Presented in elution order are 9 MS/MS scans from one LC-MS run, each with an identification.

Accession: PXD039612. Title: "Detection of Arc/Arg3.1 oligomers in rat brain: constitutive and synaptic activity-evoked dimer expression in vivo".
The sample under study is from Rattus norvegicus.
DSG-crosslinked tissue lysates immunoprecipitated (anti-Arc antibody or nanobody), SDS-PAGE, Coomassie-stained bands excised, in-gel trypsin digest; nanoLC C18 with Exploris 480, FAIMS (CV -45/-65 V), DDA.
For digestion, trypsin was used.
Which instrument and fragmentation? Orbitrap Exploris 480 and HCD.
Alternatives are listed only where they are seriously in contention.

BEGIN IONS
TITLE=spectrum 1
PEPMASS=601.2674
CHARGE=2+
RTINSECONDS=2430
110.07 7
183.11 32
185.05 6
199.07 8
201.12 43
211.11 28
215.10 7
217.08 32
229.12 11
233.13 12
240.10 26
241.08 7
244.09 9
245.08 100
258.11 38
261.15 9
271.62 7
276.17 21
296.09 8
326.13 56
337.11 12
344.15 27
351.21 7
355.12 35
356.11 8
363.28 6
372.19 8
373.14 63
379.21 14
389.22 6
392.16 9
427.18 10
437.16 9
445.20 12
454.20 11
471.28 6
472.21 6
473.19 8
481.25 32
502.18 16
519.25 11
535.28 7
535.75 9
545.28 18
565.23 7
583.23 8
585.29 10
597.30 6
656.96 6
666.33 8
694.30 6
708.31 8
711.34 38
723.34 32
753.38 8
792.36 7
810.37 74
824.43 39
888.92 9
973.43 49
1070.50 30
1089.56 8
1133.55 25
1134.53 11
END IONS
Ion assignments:
519.25  y5
666.33  y6
723.34  y7
810.37  y8
973.43  y9
1070.50  y10
535.75  y10++
392.16  b3
792.36  y8-H2O
Putative IDs:
- MPYSGFSAEGR (very strong, 99%)

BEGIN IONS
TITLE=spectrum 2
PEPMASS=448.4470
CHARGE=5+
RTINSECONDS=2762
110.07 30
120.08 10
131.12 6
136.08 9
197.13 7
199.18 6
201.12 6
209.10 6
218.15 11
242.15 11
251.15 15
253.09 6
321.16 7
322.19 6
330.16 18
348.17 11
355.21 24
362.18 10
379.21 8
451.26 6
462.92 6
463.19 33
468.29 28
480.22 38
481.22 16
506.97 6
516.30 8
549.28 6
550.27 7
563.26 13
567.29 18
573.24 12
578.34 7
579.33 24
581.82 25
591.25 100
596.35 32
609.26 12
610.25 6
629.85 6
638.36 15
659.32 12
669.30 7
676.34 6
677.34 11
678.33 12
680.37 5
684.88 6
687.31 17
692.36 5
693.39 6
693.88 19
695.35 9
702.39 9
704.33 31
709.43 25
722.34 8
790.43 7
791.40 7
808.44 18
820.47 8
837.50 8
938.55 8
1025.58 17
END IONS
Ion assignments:
218.15  y2
355.21  y3
468.29  y4
596.35  y5
709.43  y6
837.50  y7
938.55  y8
1025.58  y9
581.82  y10++
638.36  y11++
702.39  y12++
609.26  b5
722.34  b6
451.26  y4-NH3
579.33  y5-NH3
820.47  y7-NH3
629.85  y11-NH3++
693.39  y12-H2O++
693.88  y12-NH3++
348.17  b3-H2O
463.19  b4-H2O
591.25  b5-H2O
704.33  b6-H2O
692.36  b12-H2O++
201.12  a2
209.10  int(HA)
242.15  int(QL)
251.15  int(LH)
253.09  int(HD)
322.19  int(LHA)
379.21  int(QLH)
480.22  int(VHDQ)
110.07  H immonium
Putative IDs:
- EVHDQLLQLHSTQLQLHAK (very strong, 99%)

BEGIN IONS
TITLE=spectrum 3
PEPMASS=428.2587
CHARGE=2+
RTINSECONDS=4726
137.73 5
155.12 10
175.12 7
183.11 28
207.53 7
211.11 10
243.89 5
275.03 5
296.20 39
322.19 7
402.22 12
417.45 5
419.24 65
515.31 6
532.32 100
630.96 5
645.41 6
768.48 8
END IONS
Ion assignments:
175.12  y1
322.19  y2
419.24  y3
532.32  y4
645.41  y5
211.11  b2
402.22  y3-NH3
515.31  y4-NH3
183.11  a2
296.20  a3
Putative IDs:
- [Gln->pyro-Glu]-QVLLPFR (very strong, 99%)

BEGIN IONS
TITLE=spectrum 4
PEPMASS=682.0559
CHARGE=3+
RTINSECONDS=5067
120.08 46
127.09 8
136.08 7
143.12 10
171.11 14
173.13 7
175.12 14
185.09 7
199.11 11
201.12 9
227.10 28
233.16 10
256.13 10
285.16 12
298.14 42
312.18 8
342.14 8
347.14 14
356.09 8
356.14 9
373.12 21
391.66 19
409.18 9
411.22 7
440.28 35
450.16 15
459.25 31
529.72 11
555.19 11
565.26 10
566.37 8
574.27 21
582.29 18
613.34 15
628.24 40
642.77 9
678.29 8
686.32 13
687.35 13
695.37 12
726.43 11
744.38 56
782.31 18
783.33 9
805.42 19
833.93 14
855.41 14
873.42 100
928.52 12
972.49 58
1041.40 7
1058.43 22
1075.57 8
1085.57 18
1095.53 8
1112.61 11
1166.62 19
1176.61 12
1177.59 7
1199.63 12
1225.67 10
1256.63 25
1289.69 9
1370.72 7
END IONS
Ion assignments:
175.12  y1
613.34  y5
726.43  y6
928.52  y8
1075.57  y9
1176.61  y10
1289.69  y11
171.11  b2
1112.61  y10-CH4SO
143.12  a2
Putative IDs:
- VALGITTVLTM[Oxidation]TTISTHLR (strong, 90%)

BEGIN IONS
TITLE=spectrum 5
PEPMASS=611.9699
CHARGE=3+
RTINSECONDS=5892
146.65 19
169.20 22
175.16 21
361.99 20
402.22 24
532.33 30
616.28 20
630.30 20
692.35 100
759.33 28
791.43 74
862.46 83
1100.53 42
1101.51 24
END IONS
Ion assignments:
532.33  y4
692.35  y5
791.43  y6
862.46  y7
630.30  b5
759.33  b6
402.22  y3-NH3
Putative IDs:
- WQDSLENVAVC[Carbamidomethyl]LPFR (strong, 90%)

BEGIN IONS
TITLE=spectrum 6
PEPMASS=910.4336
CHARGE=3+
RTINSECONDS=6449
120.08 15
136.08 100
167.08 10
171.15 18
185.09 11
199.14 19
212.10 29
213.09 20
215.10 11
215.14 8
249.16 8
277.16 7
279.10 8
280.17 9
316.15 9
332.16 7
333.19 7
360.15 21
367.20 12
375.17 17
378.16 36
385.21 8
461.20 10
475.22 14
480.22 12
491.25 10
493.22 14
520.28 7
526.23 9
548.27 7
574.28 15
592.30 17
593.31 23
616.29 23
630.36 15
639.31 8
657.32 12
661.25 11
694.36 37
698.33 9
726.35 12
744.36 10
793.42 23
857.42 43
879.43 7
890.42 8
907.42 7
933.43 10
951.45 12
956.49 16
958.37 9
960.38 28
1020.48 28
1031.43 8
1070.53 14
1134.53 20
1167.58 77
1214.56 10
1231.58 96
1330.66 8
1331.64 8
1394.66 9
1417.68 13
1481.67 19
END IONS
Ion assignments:
333.19  y3
480.22  y4
593.31  y5
694.36  y6
857.42  y7
1020.48  y8
1134.53  y9
1231.58  y10
616.29  y10++
1394.66  y11
1481.67  y12
215.10  b2
378.16  b3
491.25  b4
592.30  b5
951.45  b8
630.36  y6-CH4SO
793.42  y7-CH4SO
1070.53  y9-CH4SO
1167.58  y10-CH4SO
1214.56  y10-NH3
1417.68  y12-CH4SO
360.15  b3-H2O
574.28  b5-H2O
933.43  b8-H2O
167.08  int(PS-H2O)
185.09  int(PS)
212.10  int(PN)
213.09  int(PD)
215.14  int(LT)
249.16  int(YL-CO)
277.16  int(YL)
279.10  int(DY)
332.16  int(FPS)
375.17  int(YPN)
385.21  int(PSLS)
461.20  int(TPDF)
548.27  int(PSLSY)
657.32  int(PDFPSL)
120.08  F immonium
136.08  Y immonium
Putative IDs:
- VDYLTPDFPSLSYPNYYTLM[Oxidation]TGR (very strong, 99%)

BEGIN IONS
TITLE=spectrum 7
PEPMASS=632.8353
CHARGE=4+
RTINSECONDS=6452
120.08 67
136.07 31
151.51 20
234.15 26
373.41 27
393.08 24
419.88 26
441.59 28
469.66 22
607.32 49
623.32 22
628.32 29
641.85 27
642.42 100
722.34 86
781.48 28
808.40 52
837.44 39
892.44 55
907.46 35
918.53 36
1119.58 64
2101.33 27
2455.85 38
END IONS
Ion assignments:
234.15  y2
607.32  y5
722.34  y6
892.44  y8
1119.58  y11
628.32  b7
120.08  F immonium
Putative IDs:
- LGADVTAVEFLGHVGGIGIDMEISK (strong, 90%)

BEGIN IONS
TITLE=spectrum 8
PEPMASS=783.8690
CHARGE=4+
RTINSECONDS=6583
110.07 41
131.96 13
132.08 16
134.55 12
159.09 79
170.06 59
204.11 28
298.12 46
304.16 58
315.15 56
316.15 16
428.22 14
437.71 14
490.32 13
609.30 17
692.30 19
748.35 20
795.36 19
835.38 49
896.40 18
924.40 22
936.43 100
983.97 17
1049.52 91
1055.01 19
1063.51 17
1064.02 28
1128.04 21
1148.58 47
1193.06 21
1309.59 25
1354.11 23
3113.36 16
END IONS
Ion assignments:
304.16  y2
748.35  y6
835.38  y7
936.43  y8
1049.52  y9
1148.58  y10
1063.51  y18++
1128.04  y19++
795.36  y20+++
1309.59  y22++
315.15  b2
1193.06  b20++
1055.01  y18-NH3++
298.12  b2-NH3
110.07  H immonium
159.09  W immonium
1064.02  y18++ M+1
Putative IDs:
- WQISSFEEQDAHELFHVITSSLEDER (strong, 90%)

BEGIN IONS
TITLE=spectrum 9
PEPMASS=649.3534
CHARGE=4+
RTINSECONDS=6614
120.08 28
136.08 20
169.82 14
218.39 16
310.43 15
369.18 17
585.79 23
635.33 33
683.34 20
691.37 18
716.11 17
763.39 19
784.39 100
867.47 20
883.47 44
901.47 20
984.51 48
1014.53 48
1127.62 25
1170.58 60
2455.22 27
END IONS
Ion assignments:
683.34  y5
784.39  y6
883.47  y7
984.51  y8
1170.58  y10
585.79  y10++
635.33  y11++
1014.53  b8
1127.62  b9
120.08  F immonium
136.08  Y immonium
Putative IDs:
- FLDSKFYLLVVVGETVTEEHLR (strong, 90%)